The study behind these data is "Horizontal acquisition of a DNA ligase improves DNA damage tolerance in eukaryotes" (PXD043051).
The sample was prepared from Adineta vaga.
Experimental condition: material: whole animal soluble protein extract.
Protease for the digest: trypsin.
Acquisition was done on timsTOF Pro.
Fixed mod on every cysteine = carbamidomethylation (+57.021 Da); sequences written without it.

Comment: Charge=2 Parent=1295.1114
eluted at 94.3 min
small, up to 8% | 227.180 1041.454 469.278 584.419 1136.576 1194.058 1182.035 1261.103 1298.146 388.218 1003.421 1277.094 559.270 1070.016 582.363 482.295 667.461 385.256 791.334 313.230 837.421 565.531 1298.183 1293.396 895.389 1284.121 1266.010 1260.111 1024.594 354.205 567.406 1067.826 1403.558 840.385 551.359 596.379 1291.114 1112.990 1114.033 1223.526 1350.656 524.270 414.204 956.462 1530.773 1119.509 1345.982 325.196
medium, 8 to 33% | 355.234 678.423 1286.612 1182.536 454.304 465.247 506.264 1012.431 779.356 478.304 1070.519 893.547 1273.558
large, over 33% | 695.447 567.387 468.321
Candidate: LIQLVQPTMYETMFDGDTPFDK
Confidence: 0.99
Elemental formula: C117H177N25O37S2
Precursor mass error: -3.7 ppm
Share of listed intensity explained: 62%
Backbone bonds with an ion: 11 of 21
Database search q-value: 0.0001
Observed mass: 2588.208 Da
Stretches of unproven order: P7-T8, Y10-E11, T12-M13, F14-D15, G16-T18, P19-K22
Ion assignments: b6+ 695.447, b5+ 567.387, b4+ 468.321, b3+ 355.234, b6-NH3+ 678.423, precursor-NH3++ 1286.612, y20++ iso1 1182.536, internal-IQLV 454.304, y4+ 506.264, y7+ 779.356, b8+ 893.547, y11+ 1273.558, y9+ 1041.454, internal-QLVQ 469.278, y20++ 1182.035, y17-NH3++ 1003.421, b9+ 1024.594, b13-H2O+ 1530.773